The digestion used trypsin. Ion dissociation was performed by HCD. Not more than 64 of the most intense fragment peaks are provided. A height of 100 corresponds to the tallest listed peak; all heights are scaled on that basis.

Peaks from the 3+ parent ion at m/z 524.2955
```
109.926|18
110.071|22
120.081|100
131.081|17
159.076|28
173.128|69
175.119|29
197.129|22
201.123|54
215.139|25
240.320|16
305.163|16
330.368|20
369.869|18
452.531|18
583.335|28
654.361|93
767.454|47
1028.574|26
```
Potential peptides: {"ISITGAGGFIASHLAR": "75%", "ISITGAGGFIASHIAR": "15%"}
The sequence fits with Ile and with Leu.
Peak annotations, assuming the first: 110.071 -> imm. H; 120.081 -> imm. F; 131.081 -> internal TG-CO; 159.076 -> internal TG; 173.128 -> a2; 175.119 -> y1; 197.129 -> internal IT-H2O; 201.123 -> b2; 215.139 -> internal IT; 583.335 -> y5; 654.361 -> y6; 767.454 -> y7; 1028.574 -> y10